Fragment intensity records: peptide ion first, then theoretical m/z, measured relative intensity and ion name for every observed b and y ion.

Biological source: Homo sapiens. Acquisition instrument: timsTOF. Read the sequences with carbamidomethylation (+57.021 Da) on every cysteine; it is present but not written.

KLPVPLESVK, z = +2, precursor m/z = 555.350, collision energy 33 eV
[333.213, 20][y_3] [438.307, 21][b_4] [462.256, 26][y_4] [575.340, 39][y_5] [672.393, 100][y_6] [771.461, 32][y_7] [777.487, 19][b_7] [868.514, 53][y_8] [981.598, 27][y_9]

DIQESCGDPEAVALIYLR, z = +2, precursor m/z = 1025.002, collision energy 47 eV
[451.266, 70][y_3] [486.219, 86][b_4] [564.350, 21][y_4] [677.434, 91][y_5] [748.472, 18][y_6] [847.540, 57][y_7] [905.331, 77][b_8] [1144.672, 48][y_10] [1301.531, 100][b_12] [1563.784, 75][y_14]

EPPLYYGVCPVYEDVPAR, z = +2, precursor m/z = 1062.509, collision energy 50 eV
[343.209, 61][y_3] [557.304, 56][y_5] [600.303, 31][b_5] [686.347, 57][y_6] [763.366, 100][b_6] [820.388, 34][b_7] [849.410, 23][y_7] [1205.562, 10][y_10] [1361.652, 10][y_12]

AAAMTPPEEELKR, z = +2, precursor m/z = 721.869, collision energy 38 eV
[214.119, 72][b_3] [345.159, 95][b_4] [446.207, 66][b_5] [674.383, 52][y_5] [900.479, 100][y_7] [997.531, 66][y_8] [1098.579, 40][y_9] [1229.620, 10][y_10] [1371.694, 28][y_12]

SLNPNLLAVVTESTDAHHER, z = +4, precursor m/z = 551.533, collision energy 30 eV
[201.123, 100][b_2] [304.162, 13][y_2] [325.162, 36][y_5²⁺] [433.199, 58][y_7²⁺] [476.715, 17][y_8²⁺] [541.237, 49][y_9²⁺] [578.279, 29][y_4] [591.760, 40][y_10²⁺] [639.346, 95][b_6] [641.295, 47][y_11²⁺]
[649.316, 27][y_5] [690.829, 33][y_12²⁺] [726.347, 64][y_13²⁺] [764.343, 13][y_6] [823.467, 42][b_8] [865.391, 31][y_7] [952.423, 48][y_8] [1081.466, 15][y_9] [1122.652, 45][b_11] [1182.513, 29][y_10]